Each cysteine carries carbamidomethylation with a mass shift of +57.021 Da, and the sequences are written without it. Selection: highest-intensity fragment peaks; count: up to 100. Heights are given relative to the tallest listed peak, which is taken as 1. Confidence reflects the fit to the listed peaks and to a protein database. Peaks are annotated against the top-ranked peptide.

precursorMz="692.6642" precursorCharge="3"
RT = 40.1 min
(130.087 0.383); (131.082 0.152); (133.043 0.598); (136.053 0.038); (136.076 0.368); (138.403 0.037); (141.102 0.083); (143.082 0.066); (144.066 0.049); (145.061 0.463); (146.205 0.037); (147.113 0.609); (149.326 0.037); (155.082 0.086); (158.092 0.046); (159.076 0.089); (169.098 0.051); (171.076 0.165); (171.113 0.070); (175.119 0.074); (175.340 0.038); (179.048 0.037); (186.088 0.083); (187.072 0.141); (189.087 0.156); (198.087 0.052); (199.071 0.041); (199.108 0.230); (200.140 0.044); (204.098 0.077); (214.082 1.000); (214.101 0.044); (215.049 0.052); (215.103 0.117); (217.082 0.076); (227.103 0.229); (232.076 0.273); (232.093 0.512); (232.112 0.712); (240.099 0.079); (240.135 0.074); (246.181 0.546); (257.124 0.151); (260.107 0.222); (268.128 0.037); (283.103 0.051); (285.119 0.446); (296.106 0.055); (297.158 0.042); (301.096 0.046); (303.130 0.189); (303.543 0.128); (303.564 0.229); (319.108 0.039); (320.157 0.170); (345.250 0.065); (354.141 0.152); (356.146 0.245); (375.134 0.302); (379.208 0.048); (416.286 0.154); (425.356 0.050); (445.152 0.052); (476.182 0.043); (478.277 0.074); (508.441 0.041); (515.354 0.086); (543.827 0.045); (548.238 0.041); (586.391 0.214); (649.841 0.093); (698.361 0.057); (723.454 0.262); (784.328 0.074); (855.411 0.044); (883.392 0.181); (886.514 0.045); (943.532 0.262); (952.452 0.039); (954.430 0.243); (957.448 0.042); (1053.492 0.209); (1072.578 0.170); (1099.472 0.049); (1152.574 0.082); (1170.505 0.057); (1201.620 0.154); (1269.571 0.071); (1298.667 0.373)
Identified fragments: {"130.087": "y1-NH3", "131.082": "SA-CO internal", "133.043": "imm C(cam)", "136.076": "imm Y", "145.061": "b2", "147.113": "y1", "159.076": "SA internal", "171.113": "AV internal", "187.072": "EG internal", "189.087": "DT-CO internal", "199.071": "DT-H2O internal", "199.108": "TP internal", "204.098": "a3", "214.082": "b3-H2O", "215.103": "VD internal", "217.082": "DT internal", "227.103": "PE internal", "232.076": "AC internal", "232.093": "b3", "232.112": "CV-CO internal", "246.181": "y2", "260.107": "CV internal", "285.119": "b4-H2O", "301.096": "SAC-H2O internal", "303.130": "b4", "319.108": "SAC internal", "345.250": "y3", "356.146": "PEE internal", "375.134": "CVD internal", "379.208": "HAVA internal", "416.286": "y4", "445.152": "b5-H2O", "476.182": "CVDT internal", "515.354": "y5", "586.391": "y6", "649.841": "y12(2+)", "723.454": "y7", "886.514": "y8", "943.532": "y9", "957.448": "y18-H2O(2+)", "1072.578": "y10", "1201.620": "y11", "1298.667": "y12"}
Proposed peptide: SGSACVDTPEEGYHAVAVVK
Confidence in the match: 99%
Could also be: -
Modifications: only the fixed ones | Molecular formula: C88H138N24O32S | Calculated mass: 2074.9630 Da | Error: +3.8 ppm | Bond coverage: 15 of 19 | Neutral mass: 2074.971 Da

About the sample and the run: The sample is from Equus caballus. The sample: material: dentin. Proteins were subjected to digestion with trypsin. Spectrometer: Q Exactive HF.